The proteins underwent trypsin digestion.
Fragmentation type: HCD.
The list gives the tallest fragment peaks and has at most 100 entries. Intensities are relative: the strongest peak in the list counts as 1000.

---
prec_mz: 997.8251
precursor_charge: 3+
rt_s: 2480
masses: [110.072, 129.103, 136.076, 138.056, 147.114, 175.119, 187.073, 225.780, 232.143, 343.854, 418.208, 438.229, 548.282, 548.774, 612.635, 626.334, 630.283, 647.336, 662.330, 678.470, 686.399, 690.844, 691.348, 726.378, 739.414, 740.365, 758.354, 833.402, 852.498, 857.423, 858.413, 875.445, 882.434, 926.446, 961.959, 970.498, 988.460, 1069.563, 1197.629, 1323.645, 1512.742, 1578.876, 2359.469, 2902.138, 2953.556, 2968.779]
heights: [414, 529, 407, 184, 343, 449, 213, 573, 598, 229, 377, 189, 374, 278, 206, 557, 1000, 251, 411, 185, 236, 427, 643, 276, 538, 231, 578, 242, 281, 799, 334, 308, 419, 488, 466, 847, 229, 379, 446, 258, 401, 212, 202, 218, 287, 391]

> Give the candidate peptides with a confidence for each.
GQRPAHVEYGLDGVGEEGAVLVQPDADGR
Estimated confidence: 99%

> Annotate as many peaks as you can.
Imm-H = 110.072; Imm-Y = 136.076; y1 = 175.119; int(GE) = 187.073; y2 = 232.143; y4 = 418.208; b8(2+) = 438.229; y6 = 630.283; b6 = 647.336; b12(2+) = 662.330; b13(2+) = 690.844; b13(2+) 13C = 691.348; b14(2+) = 740.365; y7 = 758.354; b16(2+) = 833.402; y8 = 857.423; b8-17 = 858.413; b8 = 875.445; b18(2+) = 926.446; b19(2+) = 961.959; y9 = 970.498; y10 = 1069.563; y12 = 1197.629; b12 = 1323.645; y15 = 1512.742

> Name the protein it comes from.
Protein ECERIFERUM 26-like (CFC21_025063, A0A9R1JAV6), residues 373 to 401; the same sequence is also encoded elsewhere (other genes: 3).

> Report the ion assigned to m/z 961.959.
m/z 961.959, ion b19(2+), the first 19 residues (GQRPAHVEYGLDGVGEEGA), charge 2+.

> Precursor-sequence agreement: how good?
theoretical_mz=997.8234; error=+1.8 ppm.